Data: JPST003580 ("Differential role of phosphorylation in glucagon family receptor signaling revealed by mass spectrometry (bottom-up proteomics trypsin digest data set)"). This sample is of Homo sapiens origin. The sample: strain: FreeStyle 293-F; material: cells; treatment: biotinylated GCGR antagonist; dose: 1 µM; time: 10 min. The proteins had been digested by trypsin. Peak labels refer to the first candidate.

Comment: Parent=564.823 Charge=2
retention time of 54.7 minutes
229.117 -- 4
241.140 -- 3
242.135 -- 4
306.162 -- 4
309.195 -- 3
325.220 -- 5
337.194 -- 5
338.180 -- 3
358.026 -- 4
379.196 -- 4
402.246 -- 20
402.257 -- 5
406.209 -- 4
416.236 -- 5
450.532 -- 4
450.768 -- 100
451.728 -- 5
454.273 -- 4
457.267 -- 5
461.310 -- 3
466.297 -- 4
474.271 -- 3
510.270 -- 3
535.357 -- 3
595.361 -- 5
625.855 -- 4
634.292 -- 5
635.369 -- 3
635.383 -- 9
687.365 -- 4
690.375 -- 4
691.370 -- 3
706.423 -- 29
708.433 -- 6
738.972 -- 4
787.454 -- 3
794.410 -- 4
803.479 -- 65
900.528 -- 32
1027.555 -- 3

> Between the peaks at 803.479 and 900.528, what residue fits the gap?
The separation is 97.049, consistent with proline (P) at residue mass 97.053.

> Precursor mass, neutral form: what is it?
Take the m/z, subtract 1.00728, multiply what remains by 2, and you get 1127.631 Da.

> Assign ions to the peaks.
- 338.180: y2 +YR
- 635.383: y5 +ALL
- 706.423: y6 +A
- 803.479: y7 +P
- 402.246: y7²⁺
- 900.528: y8 +P
- 450.768: y8²⁺
- 229.117: b2 +DL

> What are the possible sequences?
DLPPAALLYR (prob. 0.99)

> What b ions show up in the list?
b2.

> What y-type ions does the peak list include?
y2, y5, y6, y7 and y8.